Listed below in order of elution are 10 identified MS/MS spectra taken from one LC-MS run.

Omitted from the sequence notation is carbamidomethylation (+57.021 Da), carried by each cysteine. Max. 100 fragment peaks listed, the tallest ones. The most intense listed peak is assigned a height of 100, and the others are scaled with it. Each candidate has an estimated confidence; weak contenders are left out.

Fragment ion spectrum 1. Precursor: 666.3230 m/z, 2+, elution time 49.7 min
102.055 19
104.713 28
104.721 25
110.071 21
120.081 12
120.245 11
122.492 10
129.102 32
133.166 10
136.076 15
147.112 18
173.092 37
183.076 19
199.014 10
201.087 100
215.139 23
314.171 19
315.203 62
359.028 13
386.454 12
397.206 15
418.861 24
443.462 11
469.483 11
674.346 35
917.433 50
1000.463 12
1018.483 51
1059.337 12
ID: EALTGGEGASGSPAK
Estimated confidence: 0.90
Calculated mass: 1330.6365 Da
Intensity explained: 69%
Backbone bonds with an ion: 6 of 14
Protein match: AsmA family protein (L490_0695, A0ABR4RJI0)
Location: 813-827
Protein's organism: Bordetella bronchiseptica
Assignments: a1 = 102.055, y1-H2O = 129.102, y1 = 147.112, a2 = 173.092, b2-H2O = 183.076, b2 = 201.087, int. LT = 215.139, b3 = 314.171, y3 = 315.203, b4-H2O = 397.206, y8 = 674.346, y11 = 917.433, y12-H2O = 1000.463, y12 = 1018.483

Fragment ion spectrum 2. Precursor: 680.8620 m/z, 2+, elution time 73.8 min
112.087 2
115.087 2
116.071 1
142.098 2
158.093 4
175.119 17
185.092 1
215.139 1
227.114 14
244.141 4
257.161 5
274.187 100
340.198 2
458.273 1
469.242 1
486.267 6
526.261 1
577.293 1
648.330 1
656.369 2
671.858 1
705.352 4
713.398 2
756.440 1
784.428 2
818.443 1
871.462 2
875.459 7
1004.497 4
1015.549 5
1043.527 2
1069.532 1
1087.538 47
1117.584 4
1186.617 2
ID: SRIEGLGASTDVR
Estimated confidence: 0.99
Calculated mass: 1359.7106 Da
Intensity explained: 94%
Backbone bonds with an ion: 10 of 12
Protein match: ATP synthase subunit alpha (atpA, Q7WEM7)
Location: 14-26
Protein's organism: Bordetella bronchiseptica
Assignments: imm(R-NH3) = 112.087, y1-NH3 = 158.093, y1 = 175.119, b2-NH3 = 227.114, b2 = 244.141, y2-NH3 = 257.161, y2 = 274.187, b3-NH3 = 340.198, a4 = 458.273, b4-NH3 = 469.242, b4 = 486.267, b5-NH3 = 526.261, y5 = 577.293, y6 = 648.330, b6 = 656.369, parent-H2O++ = 671.858, y7 = 705.352, b7 = 713.398, a8 = 756.440, b8 = 784.428, y8 = 818.443, b9 = 871.462, y9 = 875.459, y10 = 1004.497, b11-H2O = 1069.532, b11 = 1087.538, y11 = 1117.584, b12 = 1186.617

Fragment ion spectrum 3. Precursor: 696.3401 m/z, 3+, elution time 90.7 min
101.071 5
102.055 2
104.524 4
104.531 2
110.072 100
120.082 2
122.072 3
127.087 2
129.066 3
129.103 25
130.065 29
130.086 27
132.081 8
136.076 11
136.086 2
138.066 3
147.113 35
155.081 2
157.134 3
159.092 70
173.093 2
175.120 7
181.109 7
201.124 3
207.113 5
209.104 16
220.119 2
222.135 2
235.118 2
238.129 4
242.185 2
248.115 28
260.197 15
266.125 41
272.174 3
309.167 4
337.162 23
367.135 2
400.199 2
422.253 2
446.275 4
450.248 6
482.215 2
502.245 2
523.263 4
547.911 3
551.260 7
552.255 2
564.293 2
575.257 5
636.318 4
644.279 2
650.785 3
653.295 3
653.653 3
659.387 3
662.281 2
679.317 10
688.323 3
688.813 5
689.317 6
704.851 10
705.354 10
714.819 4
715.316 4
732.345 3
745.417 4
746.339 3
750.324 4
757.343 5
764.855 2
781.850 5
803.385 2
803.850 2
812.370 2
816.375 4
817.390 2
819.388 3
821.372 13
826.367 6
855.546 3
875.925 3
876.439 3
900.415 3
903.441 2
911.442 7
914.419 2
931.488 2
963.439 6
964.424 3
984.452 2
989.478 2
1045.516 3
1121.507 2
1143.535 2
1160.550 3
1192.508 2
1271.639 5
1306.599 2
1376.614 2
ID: GAHALNDHPERDDVNWLK
Estimated confidence: 0.99
Calculated mass: 2085.9980 Da
Intensity explained: 69%
Backbone bonds with an ion: 11 of 17
Protein match: Succinate dehydrogenase flavoprotein subunit (sdhA, A0A0H3M136)
Location: 542-559
Protein's organism: Bordetella bronchiseptica
Assignments: a2 = 101.071, imm(E) = 102.055, imm(H) = 110.072, b2 = 129.066, y1-H2O = 129.103, y1-NH3 = 130.086, y1 = 147.113, imm(W) = 159.092, int. AH-CO = 181.109, int. AH = 209.104, int. HP = 235.118, a3 = 238.129, y2-H2O = 242.185, b3-H2O = 248.115, y2 = 260.197, b3 = 266.125, a4 = 309.167, b4 = 337.162, int. NDH = 367.135, int. VNW = 400.199, a5 = 422.253, y3 = 446.275, b5 = 450.248, b6 = 564.293, y10++ = 636.318, y16+++ = 653.653, y5 = 659.387, b7 = 679.317, y11++ = 704.851, y11++ iso1 = 705.354, b13++ = 714.819, b13++ iso1 = 715.316, b15-H2O++ = 812.370, b8 = 816.375, y13++ = 819.388, b15++ = 821.372, y14++ = 875.925, y15++ = 911.442, b16++ = 914.419, y10 = 1271.639

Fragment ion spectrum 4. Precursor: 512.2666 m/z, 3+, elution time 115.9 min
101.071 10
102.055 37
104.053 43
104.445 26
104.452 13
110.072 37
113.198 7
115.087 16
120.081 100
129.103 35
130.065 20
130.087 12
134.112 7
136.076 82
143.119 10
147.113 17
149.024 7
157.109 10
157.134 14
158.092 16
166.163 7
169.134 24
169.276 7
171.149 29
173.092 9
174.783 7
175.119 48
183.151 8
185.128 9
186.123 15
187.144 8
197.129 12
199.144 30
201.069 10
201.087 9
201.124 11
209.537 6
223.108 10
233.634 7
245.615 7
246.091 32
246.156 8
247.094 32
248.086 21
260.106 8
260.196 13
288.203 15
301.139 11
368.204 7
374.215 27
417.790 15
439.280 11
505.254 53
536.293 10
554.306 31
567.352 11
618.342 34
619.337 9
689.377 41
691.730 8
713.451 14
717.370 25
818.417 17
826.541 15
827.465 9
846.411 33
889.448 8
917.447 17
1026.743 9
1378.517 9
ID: RPNVSYEALMQAR
Estimated confidence: 0.99
Calculated mass: 1533.7722 Da
Intensity explained: 41%
Backbone bonds with an ion: 9 of 12
Protein match: tRNA uridine 5-carboxymethylaminomethyl modification enzyme MnmG (mnmG, Q7WRF1)
Location: 516-528
Protein's organism: Bordetella bronchiseptica
Assignments: imm(Q) = 101.071, imm(E) = 102.055, imm(M) = 104.053, imm(Y) = 136.076, y1-H2O = 157.109, y1-NH3 = 158.092, y1 = 175.119, y2 = 246.156, b3 = 368.204, y3 = 374.215, y4 = 505.254, b5-H2O = 536.293, b5 = 554.306, y5 = 618.342, y6 = 689.377, b6 = 717.370, y7 = 818.417, b7 = 846.411, a8 = 889.448, b8 = 917.447

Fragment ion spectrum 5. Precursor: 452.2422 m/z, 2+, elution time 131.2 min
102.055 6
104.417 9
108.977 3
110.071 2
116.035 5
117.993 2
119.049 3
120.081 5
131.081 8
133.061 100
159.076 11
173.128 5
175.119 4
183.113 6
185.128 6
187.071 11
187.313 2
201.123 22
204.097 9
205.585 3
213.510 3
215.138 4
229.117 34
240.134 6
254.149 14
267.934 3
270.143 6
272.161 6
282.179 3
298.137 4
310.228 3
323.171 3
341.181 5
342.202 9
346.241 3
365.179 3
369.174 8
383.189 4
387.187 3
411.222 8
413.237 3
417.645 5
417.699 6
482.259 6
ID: VEIASLSAN
Estimated confidence: 0.98
Calculated mass: 902.4709 Da
Intensity explained: 68%
Backbone bonds with an ion: 5 of 8
Protein match: Large ribosomal subunit protein uL1 (rplA, Q7WRE2)
Location: 224-232
Protein's organism: Bordetella bronchiseptica
Assignments: imm(E) = 102.055, y1-NH3 = 116.035, int. AS-CO = 131.081, y1 = 133.061, int. AS = 159.076, int. IA = 185.128, y2-NH3 = 187.071, a2 = 201.123, y2 = 204.097, b2 = 229.117, int. IAS-H2O = 254.149, int. IAS = 272.161, b3 = 342.202, y4-NH3 = 387.187, b4 = 413.237, b5-H2O = 482.259

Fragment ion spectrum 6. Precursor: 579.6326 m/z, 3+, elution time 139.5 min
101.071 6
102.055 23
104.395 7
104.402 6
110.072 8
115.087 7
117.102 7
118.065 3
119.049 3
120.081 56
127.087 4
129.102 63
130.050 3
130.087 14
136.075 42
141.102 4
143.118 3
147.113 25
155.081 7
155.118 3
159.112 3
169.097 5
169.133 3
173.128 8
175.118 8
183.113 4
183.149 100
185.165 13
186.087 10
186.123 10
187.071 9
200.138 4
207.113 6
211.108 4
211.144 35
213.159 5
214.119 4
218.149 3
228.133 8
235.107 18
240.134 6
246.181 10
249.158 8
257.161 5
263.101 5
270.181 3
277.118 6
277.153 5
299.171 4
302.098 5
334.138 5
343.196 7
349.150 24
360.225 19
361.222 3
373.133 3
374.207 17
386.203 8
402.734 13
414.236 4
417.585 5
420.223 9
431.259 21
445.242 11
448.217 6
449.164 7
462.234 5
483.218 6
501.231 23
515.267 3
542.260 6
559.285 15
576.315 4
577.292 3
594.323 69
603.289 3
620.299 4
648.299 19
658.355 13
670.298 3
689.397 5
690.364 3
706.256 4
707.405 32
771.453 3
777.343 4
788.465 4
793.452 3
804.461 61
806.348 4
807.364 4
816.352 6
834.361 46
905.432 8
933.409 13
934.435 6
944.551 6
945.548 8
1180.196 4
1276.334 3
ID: KAGEDFEGVPIYANVK
Estimated confidence: 0.99
Calculated mass: 1735.8781 Da
Intensity explained: 78%
Backbone bonds with an ion: 14 of 15
Protein match: Succinate--CoA ligase [ADP-forming] subunit alpha (sucD, A0ABR4RC28)
Location: 46-61
Protein's organism: Bordetella bronchiseptica
Assignments: imm(E) = 102.055, b3-H2O++ = 120.081, y1-H2O = 129.102, y1-NH3 = 130.087, imm(Y) = 136.075, y1 = 147.113, b2-NH3 = 183.113, int. PI-CO = 183.149, int. AN = 186.087, int. NV-CO = 186.123, int. GE = 187.071, b2 = 200.138, int. YA-CO = 207.113, int. PI = 211.144, int. NV = 214.119, int. YA = 235.107, b3-NH3 = 240.134, y2 = 246.181, int. IY-CO = 249.158, b3 = 257.161, int. DF = 263.101, int. FE = 277.118, int. IY = 277.153, int. GED = 302.098, int. FEG = 334.138, y3-NH3 = 343.196, int. YAN = 349.150, y3 = 360.225, int. AGED = 373.133, int. PIY = 374.207, b4 = 386.203, y7++ = 402.734, y4-NH3 = 414.236, y4 = 431.259, int. PIYA = 445.242, int. YANV = 448.217, int. GEDF = 449.164, int. IYAN = 462.234, b5-H2O = 483.218, b5 = 501.231, int. PIYAN = 559.285, y5-NH3 = 577.292, y5 = 594.323, a6 = 620.299, b6 = 648.299, int. PIYANV = 658.355, y6 = 707.405, b7 = 777.343, y7 = 804.461, b8-H2O = 816.352, b8 = 834.361

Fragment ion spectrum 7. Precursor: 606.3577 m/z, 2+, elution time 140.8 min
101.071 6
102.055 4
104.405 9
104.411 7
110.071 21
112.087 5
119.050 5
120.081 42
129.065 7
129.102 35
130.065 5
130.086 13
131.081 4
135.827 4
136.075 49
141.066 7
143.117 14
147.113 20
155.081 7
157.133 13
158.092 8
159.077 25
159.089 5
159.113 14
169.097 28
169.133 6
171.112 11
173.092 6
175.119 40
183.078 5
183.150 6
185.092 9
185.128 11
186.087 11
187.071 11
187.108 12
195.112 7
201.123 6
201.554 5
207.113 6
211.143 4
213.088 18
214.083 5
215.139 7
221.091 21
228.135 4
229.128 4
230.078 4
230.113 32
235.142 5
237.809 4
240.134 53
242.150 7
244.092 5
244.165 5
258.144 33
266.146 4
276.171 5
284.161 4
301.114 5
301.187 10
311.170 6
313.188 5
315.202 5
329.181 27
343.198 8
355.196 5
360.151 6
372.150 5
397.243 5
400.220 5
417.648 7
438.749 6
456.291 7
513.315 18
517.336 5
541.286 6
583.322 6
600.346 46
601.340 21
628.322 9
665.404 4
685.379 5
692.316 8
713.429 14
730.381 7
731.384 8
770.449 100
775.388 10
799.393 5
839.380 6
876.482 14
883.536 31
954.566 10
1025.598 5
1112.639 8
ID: VSAAIGISGPLAR
Estimated confidence: 0.99
Calculated mass: 1210.7034 Da
Intensity explained: 46%
Backbone bonds with an ion: 10 of 12
Protein match: Transcriptional regulator KdgR (L490_0435, A0ABR4R7D8)
Location: 207-219
Protein's organism: Bordetella bronchiseptica
Assignments: imm(R-NH3) = 112.087, y1-NH3 = 158.092, a2 = 159.113, b2-H2O = 169.097, y1 = 175.119, b2 = 187.108, y2-NH3 = 229.128, int. SAA = 230.113, b3-H2O = 240.134, int. AIG = 242.150, b3 = 258.144, a4 = 301.187, b4-H2O = 311.170, int. AAIG = 313.188, b4 = 329.181, int. SAAI = 343.198, int. ISGP = 355.196, y4 = 456.291, y5 = 513.315, y6-NH3 = 583.322, y6 = 600.346, y7 = 713.429, y8 = 770.449, y9 = 883.536, y10 = 954.566, y11 = 1025.598, y12 = 1112.639

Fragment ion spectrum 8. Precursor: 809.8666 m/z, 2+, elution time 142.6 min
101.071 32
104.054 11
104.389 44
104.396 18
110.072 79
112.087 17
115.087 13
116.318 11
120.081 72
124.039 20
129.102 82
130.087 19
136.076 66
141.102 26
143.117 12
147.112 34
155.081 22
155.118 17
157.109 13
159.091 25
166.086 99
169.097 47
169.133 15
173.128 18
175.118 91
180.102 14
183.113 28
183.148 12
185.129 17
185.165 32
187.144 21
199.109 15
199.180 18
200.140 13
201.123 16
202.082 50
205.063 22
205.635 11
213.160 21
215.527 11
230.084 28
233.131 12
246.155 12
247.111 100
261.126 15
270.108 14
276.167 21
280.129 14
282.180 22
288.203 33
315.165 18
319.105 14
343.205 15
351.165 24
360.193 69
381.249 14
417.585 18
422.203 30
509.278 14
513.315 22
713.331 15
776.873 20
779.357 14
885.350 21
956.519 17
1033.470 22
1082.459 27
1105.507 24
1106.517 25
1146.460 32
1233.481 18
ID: VM[Oxidation]LLCTGDM[Oxidation]GFGSAK
Estimated confidence: 0.90
Calculated mass: 1617.7201 Da
Intensity explained: 27%
Backbone bonds with an ion: 6 of 14
Protein match: Serine--tRNA ligase (serS, Q7WCM7)
Location: 346-360
Protein's organism: Bordetella bronchiseptica
Assignments: imm(M) = 104.054, imm(F) = 120.081, y1-H2O = 129.102, y1-NH3 = 130.087, y1 = 147.112, b2-CH4SO = 183.113, y2-H2O = 200.140, y2-NH3 = 201.123, b2 = 247.111, b3 = 360.193, y5 = 509.278, y7 = 713.331, y11-CH4SO = 1082.459, y11 = 1146.460

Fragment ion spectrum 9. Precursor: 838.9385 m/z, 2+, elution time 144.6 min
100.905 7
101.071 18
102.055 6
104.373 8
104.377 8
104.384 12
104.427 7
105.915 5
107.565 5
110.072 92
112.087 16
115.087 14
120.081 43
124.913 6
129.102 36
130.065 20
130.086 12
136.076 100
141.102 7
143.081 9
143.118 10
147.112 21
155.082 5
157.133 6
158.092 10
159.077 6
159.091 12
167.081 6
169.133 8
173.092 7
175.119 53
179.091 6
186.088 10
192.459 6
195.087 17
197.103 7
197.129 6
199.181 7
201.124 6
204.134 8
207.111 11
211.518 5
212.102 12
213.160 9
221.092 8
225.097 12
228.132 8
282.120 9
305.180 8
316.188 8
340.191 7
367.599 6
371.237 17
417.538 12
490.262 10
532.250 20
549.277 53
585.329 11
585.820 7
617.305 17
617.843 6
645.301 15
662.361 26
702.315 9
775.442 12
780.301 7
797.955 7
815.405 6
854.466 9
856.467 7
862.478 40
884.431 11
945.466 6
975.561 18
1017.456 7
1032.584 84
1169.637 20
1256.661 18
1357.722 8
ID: VGYTSHGLSILPNYR
Estimated confidence: 0.99
Calculated mass: 1675.8682 Da
Intensity explained: 62%
Backbone bonds with an ion: 10 of 14
Protein match: Malate/L-lactate dehydrogenase (L490_4348, A0ABR4RLL8)
Location: 39-53
Protein's organism: Bordetella bronchiseptica
Assignments: imm(H) = 110.072, imm(R-NH3) = 112.087, a2 = 129.102, imm(Y) = 136.076, y1-NH3 = 158.092, y1 = 175.119, int. HG = 195.087, int. SH-CO = 197.103, int. LS = 201.124, int. PN = 212.102, int. GY = 221.092, int. SH = 225.097, int. SHG = 282.120, y4-NH3 = 532.250, y4 = 549.277, y10++ = 585.329, a6 = 617.305, b6 = 645.301, y5 = 662.361, b7 = 702.315, y6 = 775.442, b8 = 815.405, y7 = 862.478, b9-H2O = 884.431, y8 = 975.561, y9 = 1032.584, y10 = 1169.637, y11 = 1256.661, y12 = 1357.722

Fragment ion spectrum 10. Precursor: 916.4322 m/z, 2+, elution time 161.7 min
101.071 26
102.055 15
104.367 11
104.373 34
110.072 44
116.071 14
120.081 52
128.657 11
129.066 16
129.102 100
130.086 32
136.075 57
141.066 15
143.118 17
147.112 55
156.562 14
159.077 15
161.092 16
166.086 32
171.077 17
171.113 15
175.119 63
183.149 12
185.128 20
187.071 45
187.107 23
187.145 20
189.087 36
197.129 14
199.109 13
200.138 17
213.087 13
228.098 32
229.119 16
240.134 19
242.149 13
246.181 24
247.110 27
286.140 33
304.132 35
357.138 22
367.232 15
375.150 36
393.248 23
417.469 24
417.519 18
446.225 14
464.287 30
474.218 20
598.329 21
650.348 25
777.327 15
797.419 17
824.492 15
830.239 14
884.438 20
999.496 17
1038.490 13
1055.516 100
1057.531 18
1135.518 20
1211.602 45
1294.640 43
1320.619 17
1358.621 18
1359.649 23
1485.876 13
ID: STGEVM[Oxidation]GVGNSFGEAFVK
Estimated confidence: 0.99
Calculated mass: 1830.8458 Da
Intensity explained: 48%
Backbone bonds with an ion: 11 of 17
Protein match: Carbamoyl phosphate synthase large chain (carB, A0ABR4R870)
Location: 914-931
Protein's organism: Bordetella bronchiseptica
Assignments: imm(E) = 102.055, imm(F) = 120.081, y1-H2O = 129.102, y1-NH3 = 130.086, y1 = 147.112, a2 = 161.092, b2-H2O = 171.077, b2 = 189.087, b3-H2O = 228.098, y2 = 246.181, int. GEV = 286.140, int. VM[Oxidation]G = 304.132, b4-H2O = 357.138, b4 = 375.150, y3 = 393.248, a5 = 446.225, y4 = 464.287, b5 = 474.218, y6 = 650.348, y7 = 797.419, y10-NH3 = 1038.490, y10 = 1055.516, y12 = 1211.602, y13-CH4SO = 1294.640

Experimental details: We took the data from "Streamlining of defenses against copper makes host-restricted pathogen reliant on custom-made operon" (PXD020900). The biological source of the sample is Bordetella bronchiseptica. Sample details: material: cells; medium: Stainer-Scholte medium. Peptides were produced with trypsin as the protease. Acquired on Q Exactive.